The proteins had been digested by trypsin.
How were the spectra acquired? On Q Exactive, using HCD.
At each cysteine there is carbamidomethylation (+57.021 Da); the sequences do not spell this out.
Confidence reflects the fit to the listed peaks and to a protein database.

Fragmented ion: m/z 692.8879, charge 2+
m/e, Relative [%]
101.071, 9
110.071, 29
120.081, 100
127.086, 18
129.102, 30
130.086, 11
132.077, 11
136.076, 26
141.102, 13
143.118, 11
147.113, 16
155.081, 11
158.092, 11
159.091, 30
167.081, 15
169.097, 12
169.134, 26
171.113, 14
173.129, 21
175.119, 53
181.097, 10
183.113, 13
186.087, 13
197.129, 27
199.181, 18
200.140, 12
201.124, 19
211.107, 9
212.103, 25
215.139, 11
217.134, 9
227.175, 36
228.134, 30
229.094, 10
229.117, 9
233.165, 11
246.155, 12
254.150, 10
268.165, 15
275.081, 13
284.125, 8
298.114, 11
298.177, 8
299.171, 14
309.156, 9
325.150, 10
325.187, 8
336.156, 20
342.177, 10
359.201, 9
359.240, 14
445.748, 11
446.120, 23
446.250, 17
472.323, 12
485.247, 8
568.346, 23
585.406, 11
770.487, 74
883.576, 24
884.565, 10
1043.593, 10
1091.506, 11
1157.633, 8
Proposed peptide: INNCIGQILLAR
Certainty: 99%
Formula: C59H105N19O17S | Monoisotopic mass: 1383.7657 Da | Bonds covered: 9 of 11 | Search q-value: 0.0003
Assigned peaks: 770.487 = y7, 175.119 = y1, 228.134 = b2, 883.576 = y8, 359.240 = y3, 299.171 = int(IGQ), 472.323 = y4, 246.155 = y2, 200.140 = a2, 585.406 = y5, 158.092 = y1-NH3, 325.150 = b3-NH3, 342.177 = b3, 1043.593 = y9, 211.107 = b2-NH3, 101.071 = immonium Q, 1157.633 = y10